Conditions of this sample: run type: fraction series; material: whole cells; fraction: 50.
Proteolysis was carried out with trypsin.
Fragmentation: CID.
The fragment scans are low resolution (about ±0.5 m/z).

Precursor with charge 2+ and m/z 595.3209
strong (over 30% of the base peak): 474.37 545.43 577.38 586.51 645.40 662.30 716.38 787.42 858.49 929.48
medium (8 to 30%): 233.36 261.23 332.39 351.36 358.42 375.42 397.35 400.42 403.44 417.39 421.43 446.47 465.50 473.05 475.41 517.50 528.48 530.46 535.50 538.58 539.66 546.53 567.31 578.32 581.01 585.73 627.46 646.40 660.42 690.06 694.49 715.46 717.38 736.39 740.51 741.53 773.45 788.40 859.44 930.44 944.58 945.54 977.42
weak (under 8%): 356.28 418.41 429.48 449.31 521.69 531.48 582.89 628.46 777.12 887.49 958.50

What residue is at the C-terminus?
It is arginine (R).

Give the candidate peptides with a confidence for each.
FLAAAADINAGR (very strong, 99%)

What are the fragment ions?
m/z 233.36: a2
m/z 261.23: b2
m/z 332.39: b3
m/z 375.42: a4
m/z 403.44: b4
m/z 417.39: y4
m/z 418.41: y4 isotope
m/z 446.47: a5
m/z 465.50: y10²⁺
m/z 474.37: b5
m/z 475.41: b5 isotope
m/z 530.46: y5
m/z 531.48: y5 isotope
m/z 545.43: b6
m/z 546.53: b6 isotope
m/z 586.51: parent-H2O²⁺
m/z 627.46: y6-H2O
m/z 645.40: y6
m/z 646.40: y6 isotope
m/z 660.42: b7
m/z 716.38: y7
m/z 717.38: y7 isotope
m/z 773.45: b8
m/z 787.42: y8
m/z 788.40: y8 isotope
m/z 858.49: y9
m/z 859.44: y9 isotope
m/z 887.49: b9
m/z 929.48: y10
m/z 930.44: y10 isotope
m/z 958.50: b10